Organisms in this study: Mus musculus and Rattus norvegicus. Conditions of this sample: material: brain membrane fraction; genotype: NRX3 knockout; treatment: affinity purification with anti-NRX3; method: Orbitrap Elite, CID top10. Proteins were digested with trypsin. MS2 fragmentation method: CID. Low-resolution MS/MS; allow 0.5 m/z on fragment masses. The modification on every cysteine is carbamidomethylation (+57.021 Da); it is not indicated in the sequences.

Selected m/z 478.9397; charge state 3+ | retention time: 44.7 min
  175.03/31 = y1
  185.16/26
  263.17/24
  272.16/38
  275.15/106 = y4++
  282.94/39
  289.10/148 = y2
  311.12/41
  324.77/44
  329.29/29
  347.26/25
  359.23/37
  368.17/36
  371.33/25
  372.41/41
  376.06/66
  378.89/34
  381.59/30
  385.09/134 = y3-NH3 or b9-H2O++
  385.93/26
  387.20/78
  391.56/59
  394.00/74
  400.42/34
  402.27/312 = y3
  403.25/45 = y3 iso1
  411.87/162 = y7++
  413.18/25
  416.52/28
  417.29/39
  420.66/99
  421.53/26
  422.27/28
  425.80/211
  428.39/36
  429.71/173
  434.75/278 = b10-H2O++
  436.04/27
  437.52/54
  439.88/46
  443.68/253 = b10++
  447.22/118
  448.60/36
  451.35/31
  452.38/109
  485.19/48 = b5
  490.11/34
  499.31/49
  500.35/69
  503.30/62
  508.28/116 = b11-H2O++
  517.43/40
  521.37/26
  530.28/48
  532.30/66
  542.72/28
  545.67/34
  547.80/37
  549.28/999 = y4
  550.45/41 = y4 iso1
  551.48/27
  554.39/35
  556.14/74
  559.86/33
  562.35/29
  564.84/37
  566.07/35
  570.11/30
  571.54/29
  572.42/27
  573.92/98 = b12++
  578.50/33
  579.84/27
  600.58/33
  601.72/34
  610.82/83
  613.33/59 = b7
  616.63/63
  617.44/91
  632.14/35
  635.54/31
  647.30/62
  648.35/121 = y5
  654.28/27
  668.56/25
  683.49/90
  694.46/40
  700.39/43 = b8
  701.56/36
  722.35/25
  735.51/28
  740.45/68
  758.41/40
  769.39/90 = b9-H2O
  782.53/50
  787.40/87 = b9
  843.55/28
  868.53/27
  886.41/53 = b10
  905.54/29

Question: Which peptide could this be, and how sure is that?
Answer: KVGSLAGSSVFLNR
ID confidence: confident, 99%

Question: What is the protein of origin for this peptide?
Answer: Metal transporter CNNM1 (Cnnm1, Q0GA42, Mus musculus), residues 715 to 728 (shared; other genes: 1).